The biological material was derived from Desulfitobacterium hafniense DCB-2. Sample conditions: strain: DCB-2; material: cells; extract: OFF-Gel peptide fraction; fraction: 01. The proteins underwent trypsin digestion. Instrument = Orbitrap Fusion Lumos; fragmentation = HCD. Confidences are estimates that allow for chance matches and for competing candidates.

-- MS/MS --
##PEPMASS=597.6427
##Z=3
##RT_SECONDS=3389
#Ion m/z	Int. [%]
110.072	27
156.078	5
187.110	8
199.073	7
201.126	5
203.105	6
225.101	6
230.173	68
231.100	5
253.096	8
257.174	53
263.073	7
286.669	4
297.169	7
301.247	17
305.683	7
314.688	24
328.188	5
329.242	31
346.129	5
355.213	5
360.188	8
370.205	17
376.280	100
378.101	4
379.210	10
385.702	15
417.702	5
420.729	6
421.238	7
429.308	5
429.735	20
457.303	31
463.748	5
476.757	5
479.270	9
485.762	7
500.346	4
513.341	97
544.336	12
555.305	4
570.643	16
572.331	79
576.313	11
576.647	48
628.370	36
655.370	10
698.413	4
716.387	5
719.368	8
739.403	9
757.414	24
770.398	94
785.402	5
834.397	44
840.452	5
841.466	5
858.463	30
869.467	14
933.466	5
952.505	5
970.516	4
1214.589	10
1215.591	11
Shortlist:
1. [TMT6plex]-VQDM[Oxidation]DVTEDHK[TMT6plex] (0.99)
Formula: C69[13C]8H125N17[15N]2O27S | Theoretical neutral mass: 1789.8922 Da | Error: +7.8 ppm | Bonds covered: 10 of 10 | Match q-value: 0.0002 | Species: Desulfitobacterium hafniense | Observed mass: 1789.906 Da | Stretches of unproven order: none
Fragment annotation: Imm-H at 110.07, int. VT at 201.13, int. TE-CO at 203.11, int. DH-CO at 225.10, cleaved tag at 230.17, int. TE at 231.10, int. DH at 253.10, y2(2+) at 257.17, int. DM[Oxidation] at 263.07, a1 at 301.25, y3-H2O(2+) at 305.68, y3(2+) at 314.69, b1 at 329.24, int. TED at 346.13, y4-H2O(2+) at 370.21, y1 at 376.28, int. DM[Oxidation]D at 378.10, y4(2+) at 379.21, y5-H2O(2+) at 420.73, a2 at 429.31, y5(2+) at 429.74, b2 at 457.30, y6(2+) at 479.27, y2 at 513.34, a3 at 544.34, b3-NH3 at 555.31, b3 at 572.33, parent-CH4SO(3+) at 576.31, y3 at 628.37, b4-CH4SO at 655.37, b4 at 719.37, y4-H2O at 739.40, y4 at 757.41, b5-CH4SO at 770.40, b5 at 834.40, y5-H2O at 840.45, y5 at 858.46, b6-CH4SO at 869.47, b6 at 933.47, b7-CH4SO at 970.52, b9-CH4SO at 1214.59, b9-CH4SO+i at 1215.59